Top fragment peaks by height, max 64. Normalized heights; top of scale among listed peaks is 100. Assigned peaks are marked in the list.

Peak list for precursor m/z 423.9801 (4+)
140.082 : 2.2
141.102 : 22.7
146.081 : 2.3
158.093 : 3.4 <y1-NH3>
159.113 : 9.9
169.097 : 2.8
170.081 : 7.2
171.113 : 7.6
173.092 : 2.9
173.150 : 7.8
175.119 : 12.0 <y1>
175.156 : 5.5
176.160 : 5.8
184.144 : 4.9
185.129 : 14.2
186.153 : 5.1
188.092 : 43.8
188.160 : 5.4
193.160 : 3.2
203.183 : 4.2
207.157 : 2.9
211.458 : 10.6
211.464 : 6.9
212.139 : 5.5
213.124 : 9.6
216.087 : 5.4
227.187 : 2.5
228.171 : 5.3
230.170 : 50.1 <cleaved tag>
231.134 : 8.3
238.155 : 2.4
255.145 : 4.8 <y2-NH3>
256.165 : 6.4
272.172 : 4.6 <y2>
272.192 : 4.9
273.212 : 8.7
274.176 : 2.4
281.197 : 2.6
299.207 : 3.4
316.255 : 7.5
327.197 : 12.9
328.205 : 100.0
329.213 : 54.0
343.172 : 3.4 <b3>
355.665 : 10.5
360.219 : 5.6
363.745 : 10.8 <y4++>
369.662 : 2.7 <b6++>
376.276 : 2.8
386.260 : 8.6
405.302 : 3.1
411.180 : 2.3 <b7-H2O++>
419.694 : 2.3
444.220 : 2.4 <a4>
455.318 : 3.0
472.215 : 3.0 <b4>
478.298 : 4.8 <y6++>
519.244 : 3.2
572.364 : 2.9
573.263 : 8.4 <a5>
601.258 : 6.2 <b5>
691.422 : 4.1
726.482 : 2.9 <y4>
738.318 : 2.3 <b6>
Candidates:
#1 ADREEHTQPK(tmt)PR - fairly confident
Elemental formula: C68[13C]4H118N23[15N]O23
Monoisotopic mass: 1691.8906 Da
Mass error: +0.4 ppm
Explained intensity: 21%
Protein: LIM domain and actin-binding protein 1 (Lima1, Q9ERG0)
Species: Mus musculus
Neutral mass: 1691.891 Da

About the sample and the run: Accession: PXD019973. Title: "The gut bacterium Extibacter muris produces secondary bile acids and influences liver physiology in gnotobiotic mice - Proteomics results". Biological source: Mus musculus. Mice were colonized from birth with the minimal microbiota Oligo-MM with or without Extibacter muris and fed a low-fat or high-fat diet for eight weeks. Liver proteomes were measured by TMT-labelled untargeted proteomics to assess the effect of E. muris colonization. Conditions of this sample: material: liver. The peptides come from proteins digested with trypsin. Acquired on Q Exactive HF.